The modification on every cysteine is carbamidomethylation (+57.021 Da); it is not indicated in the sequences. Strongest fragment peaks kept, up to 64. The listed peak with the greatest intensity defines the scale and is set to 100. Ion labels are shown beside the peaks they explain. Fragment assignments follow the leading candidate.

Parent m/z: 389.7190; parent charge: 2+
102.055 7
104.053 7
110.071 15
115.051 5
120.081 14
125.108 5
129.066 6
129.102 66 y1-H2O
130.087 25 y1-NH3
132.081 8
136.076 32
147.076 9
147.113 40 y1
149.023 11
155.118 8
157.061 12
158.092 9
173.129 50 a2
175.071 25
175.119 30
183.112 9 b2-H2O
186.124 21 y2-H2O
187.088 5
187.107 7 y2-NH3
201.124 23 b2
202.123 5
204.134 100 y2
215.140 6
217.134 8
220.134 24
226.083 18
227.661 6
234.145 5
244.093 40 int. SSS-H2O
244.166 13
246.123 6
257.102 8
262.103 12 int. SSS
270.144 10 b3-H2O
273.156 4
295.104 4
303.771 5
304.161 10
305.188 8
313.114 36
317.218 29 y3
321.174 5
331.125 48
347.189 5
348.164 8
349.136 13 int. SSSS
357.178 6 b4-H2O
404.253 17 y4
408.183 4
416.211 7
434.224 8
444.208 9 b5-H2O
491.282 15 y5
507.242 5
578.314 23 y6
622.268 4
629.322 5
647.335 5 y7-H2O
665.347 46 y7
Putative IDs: {"ISSSSIGK": 0.99}
Modified residues: none
Formula: C32H59N9O13
Mass error: +0.3 ppm
Matched intensity: 55%
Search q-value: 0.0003
Source protein: Protein Obscurin (Obsc, A8DYP0)
Species: Drosophila melanogaster
Neutral mass: 777.423 Da

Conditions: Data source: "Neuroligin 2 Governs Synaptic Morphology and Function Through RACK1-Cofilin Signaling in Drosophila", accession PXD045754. Sampled organism(s): Drosophila melanogaster. The study asks how Drosophila Neuroligin 2 (DNlg2) controls F-actin assembly at the neuromuscular junction. Mass spectrometry was used to find DNlg2-interacting proteins. One experiment used GFP-Trap pull-down of EGFP-tagged DNlg2 against a GFP-only control. The other used GST pull-downs of the extracellular and intracellular DNlg2 fragments incubated with adult fly head lysate. The proteins had been digested by trypsin. For these measurements the instrument was Q Exactive and fragmentation was done by HCD.